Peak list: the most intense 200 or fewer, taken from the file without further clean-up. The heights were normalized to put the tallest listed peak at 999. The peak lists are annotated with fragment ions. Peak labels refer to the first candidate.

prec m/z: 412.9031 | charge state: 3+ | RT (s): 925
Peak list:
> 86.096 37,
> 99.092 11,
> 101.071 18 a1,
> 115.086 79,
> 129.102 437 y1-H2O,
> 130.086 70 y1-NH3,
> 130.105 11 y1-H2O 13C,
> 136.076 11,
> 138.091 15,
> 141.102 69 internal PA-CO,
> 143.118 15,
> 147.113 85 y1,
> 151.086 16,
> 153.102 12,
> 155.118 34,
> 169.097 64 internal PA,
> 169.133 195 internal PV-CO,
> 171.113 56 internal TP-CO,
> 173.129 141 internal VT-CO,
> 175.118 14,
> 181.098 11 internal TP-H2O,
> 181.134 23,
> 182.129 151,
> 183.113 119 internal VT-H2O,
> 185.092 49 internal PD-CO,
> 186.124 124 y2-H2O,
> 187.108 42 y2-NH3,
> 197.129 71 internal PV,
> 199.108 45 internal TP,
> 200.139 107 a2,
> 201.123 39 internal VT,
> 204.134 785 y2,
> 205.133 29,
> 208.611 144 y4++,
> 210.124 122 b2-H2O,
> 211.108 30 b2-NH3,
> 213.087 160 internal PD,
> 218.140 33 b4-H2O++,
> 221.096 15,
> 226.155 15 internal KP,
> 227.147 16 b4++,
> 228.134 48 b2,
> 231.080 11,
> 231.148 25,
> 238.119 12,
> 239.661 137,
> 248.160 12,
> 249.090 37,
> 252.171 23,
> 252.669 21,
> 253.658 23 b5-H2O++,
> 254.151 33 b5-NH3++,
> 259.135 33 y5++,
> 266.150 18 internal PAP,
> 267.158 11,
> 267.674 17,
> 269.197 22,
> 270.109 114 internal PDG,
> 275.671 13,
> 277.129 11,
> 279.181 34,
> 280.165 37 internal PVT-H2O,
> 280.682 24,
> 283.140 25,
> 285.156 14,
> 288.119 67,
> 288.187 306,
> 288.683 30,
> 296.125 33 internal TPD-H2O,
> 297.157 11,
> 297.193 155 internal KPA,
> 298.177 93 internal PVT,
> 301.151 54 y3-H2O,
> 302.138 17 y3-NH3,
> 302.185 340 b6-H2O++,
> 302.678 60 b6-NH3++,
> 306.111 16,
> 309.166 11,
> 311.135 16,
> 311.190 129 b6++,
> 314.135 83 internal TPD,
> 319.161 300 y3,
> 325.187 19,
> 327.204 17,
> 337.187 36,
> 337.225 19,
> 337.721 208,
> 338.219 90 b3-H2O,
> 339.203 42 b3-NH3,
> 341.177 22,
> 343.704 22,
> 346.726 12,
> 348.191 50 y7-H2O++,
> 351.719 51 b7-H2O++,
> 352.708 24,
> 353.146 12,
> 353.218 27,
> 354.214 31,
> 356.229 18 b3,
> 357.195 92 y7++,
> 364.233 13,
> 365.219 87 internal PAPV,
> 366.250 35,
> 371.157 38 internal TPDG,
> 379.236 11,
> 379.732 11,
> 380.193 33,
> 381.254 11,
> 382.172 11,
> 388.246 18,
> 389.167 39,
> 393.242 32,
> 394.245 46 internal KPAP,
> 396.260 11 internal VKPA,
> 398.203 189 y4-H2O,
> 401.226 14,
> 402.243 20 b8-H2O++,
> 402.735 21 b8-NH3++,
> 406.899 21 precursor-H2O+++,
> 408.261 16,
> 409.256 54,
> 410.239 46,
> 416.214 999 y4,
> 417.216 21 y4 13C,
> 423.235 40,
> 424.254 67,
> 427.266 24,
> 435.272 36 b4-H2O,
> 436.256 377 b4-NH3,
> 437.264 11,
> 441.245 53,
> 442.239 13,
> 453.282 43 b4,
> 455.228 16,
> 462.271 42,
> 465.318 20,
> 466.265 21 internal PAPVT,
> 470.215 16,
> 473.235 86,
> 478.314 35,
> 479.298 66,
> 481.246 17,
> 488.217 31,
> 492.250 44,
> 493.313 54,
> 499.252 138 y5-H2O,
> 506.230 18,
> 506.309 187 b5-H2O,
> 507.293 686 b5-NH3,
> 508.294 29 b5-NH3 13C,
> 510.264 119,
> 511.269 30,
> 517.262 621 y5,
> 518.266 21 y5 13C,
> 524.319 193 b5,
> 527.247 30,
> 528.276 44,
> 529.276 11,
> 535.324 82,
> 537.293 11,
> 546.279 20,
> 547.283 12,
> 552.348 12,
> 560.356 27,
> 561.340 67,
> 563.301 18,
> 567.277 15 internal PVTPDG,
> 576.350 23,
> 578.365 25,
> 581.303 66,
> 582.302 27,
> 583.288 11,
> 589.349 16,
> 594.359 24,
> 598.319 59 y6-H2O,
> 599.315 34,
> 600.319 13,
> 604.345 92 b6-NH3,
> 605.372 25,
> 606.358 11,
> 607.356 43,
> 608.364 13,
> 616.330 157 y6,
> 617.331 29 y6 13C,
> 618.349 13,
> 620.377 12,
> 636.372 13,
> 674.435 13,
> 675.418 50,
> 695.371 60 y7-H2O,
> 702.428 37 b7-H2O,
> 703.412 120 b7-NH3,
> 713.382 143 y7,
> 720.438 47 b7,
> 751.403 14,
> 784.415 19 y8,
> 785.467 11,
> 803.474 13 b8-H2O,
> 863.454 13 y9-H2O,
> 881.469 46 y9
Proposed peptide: QVKPAPVTPDGK
Estimated confidence: 99%
PTMs: none; Chemical formula: C55H93N15O17; Theoretical neutral mass: 1235.6874 Da; Precursor mass error: +0.1 ppm; Cleavages seen: 10 of 11; Species: Pisum sativum; Stretches of unproven order: Q1-V2

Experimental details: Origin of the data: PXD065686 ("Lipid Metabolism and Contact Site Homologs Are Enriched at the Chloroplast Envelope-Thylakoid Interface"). The sample is from Lathyrus oleraceus. Recorded for this sample: material: chloroplast membrane fraction; extract: sucrose gradient membrane fraction, in-gel tryptic digest. The proteins underwent trypsin digestion. The mass spectrometer was Orbitrap Eclipse.